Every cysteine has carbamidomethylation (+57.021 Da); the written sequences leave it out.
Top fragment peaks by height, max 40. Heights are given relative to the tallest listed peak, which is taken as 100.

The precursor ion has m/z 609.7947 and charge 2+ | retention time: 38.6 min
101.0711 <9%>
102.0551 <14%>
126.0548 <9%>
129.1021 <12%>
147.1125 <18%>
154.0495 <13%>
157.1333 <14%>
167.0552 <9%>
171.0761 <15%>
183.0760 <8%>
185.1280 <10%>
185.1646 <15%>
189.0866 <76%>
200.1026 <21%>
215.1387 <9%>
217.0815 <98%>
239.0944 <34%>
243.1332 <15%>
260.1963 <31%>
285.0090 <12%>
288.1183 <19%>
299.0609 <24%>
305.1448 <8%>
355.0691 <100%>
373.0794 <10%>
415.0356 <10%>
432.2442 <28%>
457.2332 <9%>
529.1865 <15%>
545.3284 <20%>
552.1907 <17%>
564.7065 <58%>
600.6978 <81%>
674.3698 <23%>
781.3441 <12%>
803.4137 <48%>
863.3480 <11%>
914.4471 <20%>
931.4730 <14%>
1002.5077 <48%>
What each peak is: {"147.1125": "y1 +K", "260.1963": "y2 +L", "432.2442": "y4 +GD", "545.3284": "y5 +I", "674.3698": "y6 +E", "803.4137": "y7 +E", "931.4730": "y8 +Q", "1002.5077": "y9 +A", "217.0815": "b2 +SE", "288.1183": "b3 +A", "129.1021": "y1-H2O", "914.4471": "y8-NH3", "457.2332": "y8-H2O++", "189.0866": "a2", "200.1026": "AQ internal", "215.1387": "EI-CO internal", "243.1332": "EI internal", "101.0711": "imm. Q", "102.0551": "imm. E"}
Matches:
1) SEAQEEIGDLK	confident
PTMs: none
Elemental formula: C50H83N13O22
Calculated mass: 1217.5776 Da
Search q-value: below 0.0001
Order not shown by the fragments: S1-E2, G8-D9

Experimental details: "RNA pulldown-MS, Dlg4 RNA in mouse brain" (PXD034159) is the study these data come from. Biological source: Mus musculus. Conditions of this sample: material: brain lysate; extract: RNA pulldown eluate (biotin elution). The proteins had been digested by trypsin. The instrument in this experiment was Q Exactive HF.